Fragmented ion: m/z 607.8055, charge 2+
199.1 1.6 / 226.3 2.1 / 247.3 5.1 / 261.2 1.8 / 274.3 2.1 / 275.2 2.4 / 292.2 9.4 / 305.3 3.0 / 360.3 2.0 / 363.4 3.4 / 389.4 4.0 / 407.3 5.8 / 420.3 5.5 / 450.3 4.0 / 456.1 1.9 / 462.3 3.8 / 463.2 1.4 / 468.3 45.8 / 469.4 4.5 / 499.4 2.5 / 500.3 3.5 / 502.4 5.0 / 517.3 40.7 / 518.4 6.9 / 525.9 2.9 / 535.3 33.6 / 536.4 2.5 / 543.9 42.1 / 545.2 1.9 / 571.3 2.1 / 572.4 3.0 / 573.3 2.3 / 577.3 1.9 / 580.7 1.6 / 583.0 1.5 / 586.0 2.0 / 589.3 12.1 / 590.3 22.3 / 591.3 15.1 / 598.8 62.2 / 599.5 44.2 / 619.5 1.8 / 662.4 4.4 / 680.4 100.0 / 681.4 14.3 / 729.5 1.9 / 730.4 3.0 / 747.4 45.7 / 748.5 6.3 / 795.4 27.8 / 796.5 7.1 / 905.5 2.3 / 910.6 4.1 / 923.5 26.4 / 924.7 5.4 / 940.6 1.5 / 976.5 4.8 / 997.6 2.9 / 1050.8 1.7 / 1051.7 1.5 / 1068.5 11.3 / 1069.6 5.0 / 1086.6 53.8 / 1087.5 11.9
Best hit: KYKDPDYSAK
P(correct): 99%
Theoretical neutral mass: 1213.5979 Da
Precursor error: -1.2 ppm
Cleavages seen: 8 of 9
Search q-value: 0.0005
Matched peaks:
- y6, 680.4
- p-H2O++, 598.8
- y9, 1086.6
- y4, 468.3
- b6, 747.4
- y9++, 543.9
- b4-H2O, 517.3
- b4, 535.3
- y7, 795.4
- y8, 923.5
- y6 13C, 681.4
- y9 13C, 1087.5
- b9, 1068.5
- b2, 292.2
- y7 13C, 796.5
- b6 13C, 748.5
- b3, 420.3
- y8 13C, 924.7
- b9 13C, 1069.6
- y4 13C, 469.4
- y6-H2O, 662.4
- b7, 910.6
- y4-H2O, 450.3
- y8++, 462.3
- y3, 305.3
- b6-NH3, 730.4
- b8, 997.6
- b4 13C, 536.4
- b2-NH3, 275.2
- y8-H2O, 905.5
- b2-H2O, 274.3

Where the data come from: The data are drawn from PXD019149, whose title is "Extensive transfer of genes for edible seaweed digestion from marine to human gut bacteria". Sampled organism(s): Bacteroides thetaiotaomicron. Conditions of this sample: strain: 3731. Enzyme used for proteolysis: trypsin. Setup: LTQ Orbitrap Classic, CID. Low-resolution MS/MS; allow 0.5 m/z on fragment masses.